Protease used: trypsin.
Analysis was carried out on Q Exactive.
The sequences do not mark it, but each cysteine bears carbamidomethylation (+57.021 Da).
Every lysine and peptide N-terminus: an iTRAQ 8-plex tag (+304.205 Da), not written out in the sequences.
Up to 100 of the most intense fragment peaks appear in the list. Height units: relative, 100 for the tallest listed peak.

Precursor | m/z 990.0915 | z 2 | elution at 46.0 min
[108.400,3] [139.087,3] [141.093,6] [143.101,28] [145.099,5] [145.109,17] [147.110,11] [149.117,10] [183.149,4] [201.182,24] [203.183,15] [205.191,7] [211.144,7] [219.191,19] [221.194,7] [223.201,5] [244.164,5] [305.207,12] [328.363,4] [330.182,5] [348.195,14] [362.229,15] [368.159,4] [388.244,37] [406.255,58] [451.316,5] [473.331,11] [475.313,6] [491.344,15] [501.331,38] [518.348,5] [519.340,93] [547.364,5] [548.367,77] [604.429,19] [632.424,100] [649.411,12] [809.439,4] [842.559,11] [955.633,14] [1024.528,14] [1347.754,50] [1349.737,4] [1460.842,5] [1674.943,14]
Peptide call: TIIPLISQCTPK, probability 0.99
Share of listed intensity explained: 63%
Backbone bonds with an ion: 9 of 11
Residues the ladder does not order: P4-L5, S7-Q8
What each peak is: 632.424 b3, 519.340 b2, 548.367 y2, 406.255 b1, 1347.754 y9, 501.331 b2-H2O, 604.429 a3, 491.344 a2, 955.633 b6, 1024.528 y6, 649.411 y3, 842.559 b5, 211.144 internal IP, 451.316 y1, 1460.842 y10, 183.149 internal IP-CO, 809.439 y4